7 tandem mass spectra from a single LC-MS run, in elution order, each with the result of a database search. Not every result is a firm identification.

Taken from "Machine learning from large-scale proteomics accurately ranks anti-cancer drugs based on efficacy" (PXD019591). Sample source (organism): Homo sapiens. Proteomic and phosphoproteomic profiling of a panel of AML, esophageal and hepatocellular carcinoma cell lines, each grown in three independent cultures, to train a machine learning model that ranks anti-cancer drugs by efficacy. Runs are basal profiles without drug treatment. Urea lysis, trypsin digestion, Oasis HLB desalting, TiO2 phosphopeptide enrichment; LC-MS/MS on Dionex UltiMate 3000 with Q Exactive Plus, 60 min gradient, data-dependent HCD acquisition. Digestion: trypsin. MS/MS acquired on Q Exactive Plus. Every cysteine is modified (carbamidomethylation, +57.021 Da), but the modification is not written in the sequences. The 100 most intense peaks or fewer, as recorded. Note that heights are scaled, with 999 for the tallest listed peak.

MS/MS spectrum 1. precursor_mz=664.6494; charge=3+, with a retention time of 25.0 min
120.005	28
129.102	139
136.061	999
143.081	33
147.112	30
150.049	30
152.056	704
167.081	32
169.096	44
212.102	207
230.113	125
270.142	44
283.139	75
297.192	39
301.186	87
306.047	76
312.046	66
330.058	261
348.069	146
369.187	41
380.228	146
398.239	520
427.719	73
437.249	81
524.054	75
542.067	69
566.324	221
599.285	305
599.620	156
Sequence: AASAPAKGT[Phospho]PGKGAT[Phospho]PAPPGK (0.75) / AAS[Phospho]APAKGTPGKGAT[Phospho]PAPPGK (0.10) / other (0.15)
Measured neutral mass: 1990.926 Da
Marked peaks, assuming the first:
ion	m/z
y4	398.239
y6	566.324
b3-18	212.102
y4-18	380.228
y1-18	129.102
b3	230.113
y3	301.186
b4-18	283.139
internal-PAK	297.192
b2	143.081
y1	147.112

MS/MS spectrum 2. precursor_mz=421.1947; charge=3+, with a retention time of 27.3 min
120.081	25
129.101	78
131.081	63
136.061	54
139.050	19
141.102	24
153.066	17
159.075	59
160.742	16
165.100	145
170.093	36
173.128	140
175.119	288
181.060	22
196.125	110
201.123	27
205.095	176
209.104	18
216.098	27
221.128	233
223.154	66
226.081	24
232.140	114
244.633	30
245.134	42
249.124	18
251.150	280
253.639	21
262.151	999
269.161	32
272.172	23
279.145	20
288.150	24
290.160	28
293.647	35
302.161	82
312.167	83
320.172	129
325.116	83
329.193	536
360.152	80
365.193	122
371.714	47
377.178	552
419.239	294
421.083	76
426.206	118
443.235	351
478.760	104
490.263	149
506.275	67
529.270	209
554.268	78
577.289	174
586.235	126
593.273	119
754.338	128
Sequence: HLS[Phospho]VSSQNPGR (0.50) / HLSVS[Phospho]SQNPGR (0.45) / HLSVSS[Phospho]QNPGR (0.05)
Measured neutral mass: 1260.562 Da
Marked peaks, assuming the first:
ion	m/z
y3	329.193
y4	443.235
b4-98	419.239
y1	175.119
b2	251.150
y3^2+	165.100
b3-98	320.172
b5-18	586.235
y4-17	426.206
y2	232.140
y3-17	312.167
y5-17	554.268
b5-98	506.275
a2	223.154
b5-98^2+	253.639

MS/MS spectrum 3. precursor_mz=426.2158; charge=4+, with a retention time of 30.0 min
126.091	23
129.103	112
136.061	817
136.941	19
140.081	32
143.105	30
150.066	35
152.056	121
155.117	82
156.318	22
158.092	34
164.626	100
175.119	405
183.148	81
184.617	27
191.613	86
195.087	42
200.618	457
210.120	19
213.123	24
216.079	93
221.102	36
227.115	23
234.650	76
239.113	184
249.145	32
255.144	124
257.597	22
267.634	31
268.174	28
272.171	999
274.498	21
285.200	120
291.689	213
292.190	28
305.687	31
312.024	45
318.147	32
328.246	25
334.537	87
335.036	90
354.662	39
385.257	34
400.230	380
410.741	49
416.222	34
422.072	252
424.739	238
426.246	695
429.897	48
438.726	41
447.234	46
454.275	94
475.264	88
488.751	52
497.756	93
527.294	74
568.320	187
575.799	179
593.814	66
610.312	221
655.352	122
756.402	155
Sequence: RKDPLTHTSNS[Phospho]LPR (0.99)
Molecular formula: C68H117N24O25P
Monoisotopic mass: 1700.8359 Da
Matched intensity: 52%
Cleavages seen: 9 of 13
Measured neutral mass: 1700.834 Da
Marked peaks:
ion	m/z
y2	272.171
b3^2+	200.618
y1	175.119
b3	400.230
b11-98^2+	610.312
y5-98	568.320
internal-TH	239.113
b10^2+	575.799
y7-98	756.402
y2-17	255.144
y6-98	655.352
b2	285.200
y4-98	454.275
y9-98^2+	497.756
b8^2+	475.264
b3-18^2+	191.613
y8-98^2+	447.234
internal-TH-18	221.102
y3	385.257
b7-17^2+	416.222
y1-17	158.092
b4^2+	249.145
b5^2+	305.687
b2^2+	143.105
b2-17	268.174
y3-17^2+	184.617

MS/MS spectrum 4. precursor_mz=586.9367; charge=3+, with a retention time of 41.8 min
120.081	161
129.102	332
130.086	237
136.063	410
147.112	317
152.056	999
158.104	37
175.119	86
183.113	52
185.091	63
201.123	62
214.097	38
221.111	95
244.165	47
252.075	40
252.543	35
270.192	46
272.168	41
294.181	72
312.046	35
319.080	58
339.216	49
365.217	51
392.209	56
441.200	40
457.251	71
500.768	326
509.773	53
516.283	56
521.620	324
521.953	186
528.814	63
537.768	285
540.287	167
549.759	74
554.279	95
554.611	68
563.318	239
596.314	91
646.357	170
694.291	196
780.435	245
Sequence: RLS[Phospho]EQLAHT[Phospho]PTAFK (0.99)
Molecular formula: C71H117N21O27P2
Monoisotopic mass: 1757.7903 Da
Matched intensity: 42%
Cleavages seen: 7 of 13
Measured neutral mass: 1757.788 Da
Marked peaks:
ion	m/z
y1-18	129.102
y1	147.112
b7-98	780.435
y5	563.318
y1-17	130.086
b5	694.291
y6-98	646.357
imm(F)	120.081
precursor-98^3+	554.279
b5-98	596.314
b9-98^2+	549.759
y2	294.181
precursor-98^3+ M+1	554.611
y7-98^2+	392.209
y3^2+	183.113
y3	365.217
b3-98	339.216
b2	270.192
y7^2+	441.200

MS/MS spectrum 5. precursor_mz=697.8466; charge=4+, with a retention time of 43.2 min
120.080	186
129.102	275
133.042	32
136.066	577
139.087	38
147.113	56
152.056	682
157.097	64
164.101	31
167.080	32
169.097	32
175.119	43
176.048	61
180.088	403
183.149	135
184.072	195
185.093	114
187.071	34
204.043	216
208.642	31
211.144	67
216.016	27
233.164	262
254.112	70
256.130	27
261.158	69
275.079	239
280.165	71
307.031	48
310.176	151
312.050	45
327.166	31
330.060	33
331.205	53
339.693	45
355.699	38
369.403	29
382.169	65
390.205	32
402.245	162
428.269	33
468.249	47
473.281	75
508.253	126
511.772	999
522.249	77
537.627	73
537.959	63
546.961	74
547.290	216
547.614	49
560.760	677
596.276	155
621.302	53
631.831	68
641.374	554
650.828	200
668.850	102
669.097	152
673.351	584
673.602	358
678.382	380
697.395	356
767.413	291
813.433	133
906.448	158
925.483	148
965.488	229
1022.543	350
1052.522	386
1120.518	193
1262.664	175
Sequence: S[Phospho]PSGDRPAVGHSGLKPLSGETPLSAYK (0.75) / SPS[Phospho]GDRPAVGHSGLKPLSGETPLSAYK (0.15)
Measured neutral mass: 2787.357 Da
Marked peaks, assuming the first:
ion	m/z
precursor-98^4+	673.351
y10	1052.522
y6	678.382
precursor-98^4+ M+1	673.602
y1-18	129.102
y9	965.488
b14-98^2+	650.828
y12	1262.664
b10-98	906.448
y2	310.176
b11-98^2+	522.249
b3-98	254.112
y12^2+	631.831
y1	147.113
y4	468.249
y6^2+	339.693
b2-98	167.080

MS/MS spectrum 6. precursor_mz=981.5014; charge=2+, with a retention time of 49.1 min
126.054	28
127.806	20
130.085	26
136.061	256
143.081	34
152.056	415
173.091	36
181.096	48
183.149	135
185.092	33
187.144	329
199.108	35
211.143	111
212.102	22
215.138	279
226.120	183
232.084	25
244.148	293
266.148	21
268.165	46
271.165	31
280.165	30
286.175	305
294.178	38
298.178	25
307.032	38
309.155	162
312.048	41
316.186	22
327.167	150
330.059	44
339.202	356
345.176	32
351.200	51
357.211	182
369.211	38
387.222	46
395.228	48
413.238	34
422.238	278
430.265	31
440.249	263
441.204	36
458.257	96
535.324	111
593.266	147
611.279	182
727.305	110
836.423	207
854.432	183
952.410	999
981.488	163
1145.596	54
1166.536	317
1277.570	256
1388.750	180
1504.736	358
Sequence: TIAATPIQTLPQSQST[Phospho]PK (0.50) / TIAATPIQTLPQSQS[Phospho]TPK (0.35) / TIAATPIQTLPQS[Phospho]QSTPK (0.05)
Measured neutral mass: 1960.988 Da
Marked peaks, assuming the first:
ion	m/z
y8	952.410
y13	1504.736
b4-18	339.202
a2	187.144
y10	1166.536
b3	286.175
b2	215.138
b5-18	440.249
y11-17	1277.570
y8-98	854.432
internal-PQ	226.120
b4	357.211
internal-PI-28	183.149
internal-PI	211.143
y6	727.305
b5	458.257
internal-TP-18	181.096
b3-18	268.165
internal-AT	173.091
internal-TP	199.108
internal-AA	143.081
a5	430.265
y1-17	130.085

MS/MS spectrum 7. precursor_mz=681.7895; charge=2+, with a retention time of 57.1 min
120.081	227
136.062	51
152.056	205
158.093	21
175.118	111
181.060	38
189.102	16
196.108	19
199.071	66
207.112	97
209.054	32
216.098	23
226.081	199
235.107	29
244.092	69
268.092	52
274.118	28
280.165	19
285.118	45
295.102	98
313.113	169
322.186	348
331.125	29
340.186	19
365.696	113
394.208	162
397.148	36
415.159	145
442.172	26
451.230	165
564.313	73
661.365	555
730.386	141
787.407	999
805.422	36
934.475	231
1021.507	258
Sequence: ENSFGS[Phospho]PLEFR (0.99)
Molecular formula: C57H84N15O22P
Monoisotopic mass: 1361.5653 Da
Matched intensity: 82%
Cleavages seen: 7 of 10
Measured neutral mass: 1361.564 Da
Marked peaks:
ion	m/z
y7-98	787.407
y5	661.365
y2	322.186
y9-98	1021.507
y8-98	934.475
imm(F)	120.081
b2-18	226.081
b3-18	313.113
y3	451.230
y7-98^2+	394.208
y6-98	730.386
y6-98^2+	365.696
y1	175.118
internal-SF-28	207.112
y4	564.313
b2	244.092
internal-SF	235.107
b3	331.125
a2	216.098
y1-17	158.093
internal-PLE	340.186